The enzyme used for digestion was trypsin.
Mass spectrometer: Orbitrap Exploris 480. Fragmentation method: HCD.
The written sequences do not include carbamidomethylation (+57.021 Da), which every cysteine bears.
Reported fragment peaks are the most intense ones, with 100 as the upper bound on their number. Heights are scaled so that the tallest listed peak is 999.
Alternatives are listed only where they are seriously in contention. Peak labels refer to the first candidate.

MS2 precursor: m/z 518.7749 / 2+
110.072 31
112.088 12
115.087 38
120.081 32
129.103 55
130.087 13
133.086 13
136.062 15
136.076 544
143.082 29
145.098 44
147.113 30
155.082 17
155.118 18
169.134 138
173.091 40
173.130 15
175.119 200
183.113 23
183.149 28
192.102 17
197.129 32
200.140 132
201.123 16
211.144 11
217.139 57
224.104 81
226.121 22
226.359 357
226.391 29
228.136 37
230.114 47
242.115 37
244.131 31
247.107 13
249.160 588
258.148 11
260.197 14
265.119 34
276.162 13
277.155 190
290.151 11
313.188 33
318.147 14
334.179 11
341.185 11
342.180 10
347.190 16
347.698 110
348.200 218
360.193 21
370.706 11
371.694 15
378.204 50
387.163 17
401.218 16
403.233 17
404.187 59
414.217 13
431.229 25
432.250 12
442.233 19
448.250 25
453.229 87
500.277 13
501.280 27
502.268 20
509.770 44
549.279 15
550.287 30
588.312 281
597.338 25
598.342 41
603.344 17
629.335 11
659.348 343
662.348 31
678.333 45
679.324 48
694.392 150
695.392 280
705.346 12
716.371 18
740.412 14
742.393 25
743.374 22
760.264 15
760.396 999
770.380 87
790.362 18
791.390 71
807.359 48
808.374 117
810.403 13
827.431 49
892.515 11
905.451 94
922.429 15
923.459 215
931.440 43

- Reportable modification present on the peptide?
  No modification to report.

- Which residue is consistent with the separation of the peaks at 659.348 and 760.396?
  Difference 101.048, in line with threonine (T) (residue mass 101.048).

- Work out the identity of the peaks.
  112.09 immonium R-NH3 | 115.09 internal-AA-CO | 136.08 immonium Y | 143.08 internal-AA | 145.10 internal-TA-CO | 155.08 internal-TA-H2O | 173.09 internal-TA | 175.12 y1 | 200.14 internal-LN-CO | 226.12 internal-TAA-H2O | 228.14 internal-LN | 244.13 internal-TAA | 247.11 internal-YT-H2O | 249.16 a2 | 265.12 internal-YT | 277.16 b2 | 360.19 b3-H2O | 371.69 y7-H2O^2 | 378.20 b3 | 387.16 y3-NH3 | 404.19 y3 | 431.23 b4-H2O | 453.23 y8-H2O^2 | 502.27 b5-H2O | 509.77 precursor-H2O^2 | 588.31 y5 | 659.35 y6 | 743.37 y7-NH3 | 760.40 y7 | 905.45 y8-H2O | 923.46 y8

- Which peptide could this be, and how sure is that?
  IYTAALNDR, probability 0.99
Probable second peptide in the scan: GSPVPPVPER, charge 2, m/z 517.79; its peaks: 242.12 b3 | 341.19 b4 | 597.34 y5 | 694.39 y6